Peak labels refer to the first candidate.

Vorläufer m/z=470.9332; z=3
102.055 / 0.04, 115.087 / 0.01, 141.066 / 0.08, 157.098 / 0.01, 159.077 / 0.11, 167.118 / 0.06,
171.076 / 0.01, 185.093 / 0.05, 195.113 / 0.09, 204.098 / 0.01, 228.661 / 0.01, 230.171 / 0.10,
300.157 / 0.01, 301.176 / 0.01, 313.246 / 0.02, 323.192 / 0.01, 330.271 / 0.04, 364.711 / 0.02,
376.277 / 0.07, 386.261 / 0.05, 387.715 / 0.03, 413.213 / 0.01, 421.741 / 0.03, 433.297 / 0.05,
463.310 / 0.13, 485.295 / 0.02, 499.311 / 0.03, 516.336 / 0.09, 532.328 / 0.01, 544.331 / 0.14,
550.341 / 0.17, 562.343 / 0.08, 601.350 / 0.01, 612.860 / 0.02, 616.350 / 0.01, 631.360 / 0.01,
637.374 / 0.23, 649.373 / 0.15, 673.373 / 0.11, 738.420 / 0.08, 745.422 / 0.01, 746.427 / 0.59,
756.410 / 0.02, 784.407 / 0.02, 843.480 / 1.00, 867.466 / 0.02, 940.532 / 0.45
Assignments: 376.277 (y1 +K[TMT6plex]) | 463.310 (y2 +S) | 550.341 (y3 +S) | 637.374 (y4 +S) | 738.420 (y5 +T) | 867.466 (y6 +E) | 544.331 (b2 +[TMT6plex]-NK[Lactyl]) | 673.373 (b3 +E) | 387.715 (b4++ +T) | 532.328 (y3-H2O) | 756.410 (b4-H2O) | 516.336 (a2) | 102.055 (E immonium) | 230.171 (cleaved tag)
Candidate: [TMT6plex]-NK[Lactyl]ETSSSK[TMT6plex]
Match confidence: moderate, 75%
Runners-up: something else [very weak, 25%]

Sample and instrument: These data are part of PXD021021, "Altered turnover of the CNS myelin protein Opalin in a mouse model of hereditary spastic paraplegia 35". The analysed material came from Mus musculus. Myelin purified from brain by sucrose gradient; acetone precipitation, DTT reduction, acrylamide alkylation, trypsin digestion, TMTsixplex labelling, OFFGEL fractionation (12 fractions), StageTip desalting; Easy-nLC C18 60 min gradient, Orbitrap Velos HCD top10. Sample conditions: material: brain myelin; mixed conditions: wild type and FA2H knockout at 6, 13 and 17 months. The proteins had been digested by trypsin. The measurements were made on LTQ Orbitrap Velos. Peaks come from MaxQuant's processed lists, in which most multiply charged fragments are given as 1+.